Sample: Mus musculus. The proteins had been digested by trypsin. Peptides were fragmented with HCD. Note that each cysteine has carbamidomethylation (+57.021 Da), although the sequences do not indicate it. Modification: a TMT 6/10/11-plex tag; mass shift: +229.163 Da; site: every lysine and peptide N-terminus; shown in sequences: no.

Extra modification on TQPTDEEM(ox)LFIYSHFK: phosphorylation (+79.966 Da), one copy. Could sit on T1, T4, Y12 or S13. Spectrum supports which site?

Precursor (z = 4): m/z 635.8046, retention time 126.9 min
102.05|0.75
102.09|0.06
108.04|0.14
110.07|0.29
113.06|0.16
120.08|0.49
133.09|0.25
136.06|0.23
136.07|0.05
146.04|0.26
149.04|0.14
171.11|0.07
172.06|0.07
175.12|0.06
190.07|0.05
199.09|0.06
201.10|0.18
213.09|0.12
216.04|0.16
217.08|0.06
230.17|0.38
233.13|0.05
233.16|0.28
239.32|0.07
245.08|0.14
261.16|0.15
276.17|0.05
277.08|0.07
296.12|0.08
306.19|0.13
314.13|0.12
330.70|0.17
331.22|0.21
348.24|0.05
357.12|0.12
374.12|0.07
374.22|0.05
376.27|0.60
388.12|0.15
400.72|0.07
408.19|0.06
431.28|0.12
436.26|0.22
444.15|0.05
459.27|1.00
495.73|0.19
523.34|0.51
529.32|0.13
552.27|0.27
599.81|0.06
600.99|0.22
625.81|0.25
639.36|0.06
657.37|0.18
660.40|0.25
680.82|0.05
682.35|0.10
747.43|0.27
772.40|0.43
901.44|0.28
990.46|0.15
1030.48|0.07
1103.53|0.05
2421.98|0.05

y4++ at 374.22 and y4 at 747.43 can be explained by Y12 but not by S13. Y12 accounts for y6++ at 552.27, b5 at 772.40 and b6 at 901.44, which T4 cannot do. Y12 fits b2 at 459.27, b5 at 772.40 and b6 at 901.44; the alternative, T1, fails to. Y12 is the modified position, so the peptide reads TQPTDEEM(ox)LFIY(ph)SHFK.

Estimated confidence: confident
Marked peaks: 102.05 Imm-E, 110.07 Imm-H, 120.08 Imm-F, 136.07 Imm-Y, 216.04 Imm-Y(ph), 217.08 int TD, 230.17 tag ion, 233.16 int LF-CO, 245.08 int DE, 261.16 int LF, 277.08 int EM(ox), 296.12 int PTD-H2O, 314.13 int PTD, 330.70 y3++, 331.22 b1, 357.12 int IY(ph), 374.12 int DEE, 374.22 y4++, 376.27 y1, 408.19 int M(ox)LF, 431.28 a2, 444.15 int IY(ph)S, 459.27 b2, 495.73 y5++, 523.34 y2, 552.27 y6++, 625.81 y7++, 639.36 b4-H2O, 657.37 b4, 660.40 y3, 682.35 y8++, 747.43 y4, 772.40 b5, 901.44 b6, 990.46 y5, 1030.48 b7, 1103.53 y6